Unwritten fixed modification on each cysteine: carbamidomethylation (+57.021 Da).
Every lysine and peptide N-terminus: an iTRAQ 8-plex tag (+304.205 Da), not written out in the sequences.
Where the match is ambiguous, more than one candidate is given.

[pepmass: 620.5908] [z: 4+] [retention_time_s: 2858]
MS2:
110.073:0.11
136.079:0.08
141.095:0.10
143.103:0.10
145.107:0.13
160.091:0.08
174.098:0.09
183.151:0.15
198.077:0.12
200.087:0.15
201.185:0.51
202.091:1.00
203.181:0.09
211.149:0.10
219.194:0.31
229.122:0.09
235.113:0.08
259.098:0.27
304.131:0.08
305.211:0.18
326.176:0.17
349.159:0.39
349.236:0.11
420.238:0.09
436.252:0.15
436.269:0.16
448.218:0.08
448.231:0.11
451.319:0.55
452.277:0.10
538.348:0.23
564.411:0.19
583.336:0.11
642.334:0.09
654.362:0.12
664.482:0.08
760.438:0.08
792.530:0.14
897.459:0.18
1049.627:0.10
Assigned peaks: 451.32: y1 +K; 538.35: y2 +S; 420.24: y5++ +DSV; 1049.63: y7 +PI; 436.25: b1 +M; 654.36: b3 +FA; 897.46: b6 +ADG; 305.21: whole tag
What it could be:
1) MFAADGLSFSVPIDSVSK: 90%
Modified residues: only the fixed ones | Precursor error: +2.1 ppm | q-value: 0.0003 | Taxon: Arachis hypogaea | Neutral mass: 2478.334 Da

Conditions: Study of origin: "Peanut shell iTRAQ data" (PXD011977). The specimen is from Arachis hypogaea. Conditions of this sample: run type: fraction series; material: shell; extract: high-pH reversed-phase peptide fraction; itraq channels: mixed treatment conditions. The enzyme used for digestion was trypsin. The spectra were recorded on TripleTOF 5600.